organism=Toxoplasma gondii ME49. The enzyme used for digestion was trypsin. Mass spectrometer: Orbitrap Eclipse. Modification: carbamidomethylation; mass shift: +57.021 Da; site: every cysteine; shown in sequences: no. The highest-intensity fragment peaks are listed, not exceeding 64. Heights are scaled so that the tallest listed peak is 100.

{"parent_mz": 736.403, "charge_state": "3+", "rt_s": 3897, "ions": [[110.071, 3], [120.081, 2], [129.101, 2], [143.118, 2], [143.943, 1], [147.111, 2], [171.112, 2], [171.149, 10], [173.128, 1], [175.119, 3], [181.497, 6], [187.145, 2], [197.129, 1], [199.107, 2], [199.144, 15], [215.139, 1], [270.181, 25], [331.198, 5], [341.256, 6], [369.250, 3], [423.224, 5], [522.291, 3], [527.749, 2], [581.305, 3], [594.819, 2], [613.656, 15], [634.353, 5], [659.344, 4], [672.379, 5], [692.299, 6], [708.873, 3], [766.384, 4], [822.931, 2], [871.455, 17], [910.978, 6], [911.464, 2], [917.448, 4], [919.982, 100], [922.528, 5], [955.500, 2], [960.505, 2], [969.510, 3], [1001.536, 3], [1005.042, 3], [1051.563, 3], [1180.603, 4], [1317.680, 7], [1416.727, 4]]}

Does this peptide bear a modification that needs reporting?
No.

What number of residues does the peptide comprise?
It contains 19 residues.

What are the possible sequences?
{"VVAVPPLDVHEEHLQQQLR": 0.99}

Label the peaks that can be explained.
H immonium 110.071 | VA-CO internal 143.118 | VA internal 171.112 | a2 171.149 | y1 175.119 | VP internal 197.129 | b2 199.144 | b3 270.181 | a4 341.256 | b4 369.250 | PPLD internal 423.224 | PPLDV internal 522.291 | y10^2+ 659.344 | y5 672.379 | y11^2+ 708.873 | y12^2+ 766.384 | y13^2+ 822.931 | y14^2+ 871.455 | y15-H2O^2+ 910.978 | y15-NH3^2+ 911.464 | y15^2+ 919.982 | y7 922.528 | b17^2+ 960.505 | y16^2+ 969.510 | y17^2+ 1005.042 | y8 1051.563 | y9 1180.603 | y10 1317.680 | y11 1416.727

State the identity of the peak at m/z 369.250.
Identity of m/z 369.250: b4 - the first 4 residues (VVAV), charge 1+.

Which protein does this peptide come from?
Glucose-6-phosphate 1-dehydrogenase (TGME49_278830, A0A125YW58), residues 355 to 373.

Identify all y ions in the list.
y1, y5, y7, y8, y9, y10, y11, y12, y13, y14, y15, y16 and y17.